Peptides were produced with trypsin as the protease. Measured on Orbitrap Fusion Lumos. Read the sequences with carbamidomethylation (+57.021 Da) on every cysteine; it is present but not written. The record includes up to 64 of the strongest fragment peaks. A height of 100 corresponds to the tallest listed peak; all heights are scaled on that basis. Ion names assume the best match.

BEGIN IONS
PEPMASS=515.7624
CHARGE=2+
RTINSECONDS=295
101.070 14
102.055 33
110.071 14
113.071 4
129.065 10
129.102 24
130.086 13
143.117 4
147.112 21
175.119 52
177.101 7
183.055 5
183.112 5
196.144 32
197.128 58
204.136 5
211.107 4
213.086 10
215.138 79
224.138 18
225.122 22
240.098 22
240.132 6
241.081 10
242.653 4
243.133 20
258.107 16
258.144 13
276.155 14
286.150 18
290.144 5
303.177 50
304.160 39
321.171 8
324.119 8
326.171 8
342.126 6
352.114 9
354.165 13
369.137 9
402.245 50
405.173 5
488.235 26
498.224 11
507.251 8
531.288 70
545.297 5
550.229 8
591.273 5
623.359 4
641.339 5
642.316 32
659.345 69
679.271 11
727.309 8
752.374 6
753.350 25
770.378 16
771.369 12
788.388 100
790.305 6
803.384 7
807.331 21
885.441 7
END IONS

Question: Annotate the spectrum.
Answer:
| m/z | ion |
|---|---|
| 788.388 | y6+ |
| 215.138 | a2+ |
| 531.288 | y4+ |
| 659.345 | y5+ |
| 175.119 | y1+ |
| 402.245 | y3+ |
| 303.177 | y2+ |
| 102.055 | a1+ |
| 642.316 | y5-NH3+ |
| 225.122 | b2-H2O+ |
| 240.098 | int EQ-H2O |
| 243.133 | b2+ |
| 286.150 | y2-NH3+ |
| 258.107 | int EQ |
| 770.378 | y6-H2O+ |
| 101.070 | Q immonium |
| 354.165 | b3-H2O+ |
| 771.369 | y6-NH3+ |
| 321.171 | y5-H2O++ |
| 507.251 | p-NH3++ |
| 641.339 | y5-H2O+ |

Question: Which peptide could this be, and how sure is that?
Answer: ELEQEVQR
Probability correct: 99%

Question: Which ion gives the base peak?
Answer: The peak at m/z 788.388 is assigned to y6+, which represents the last 6 residues (EQEVQR), charge 1+.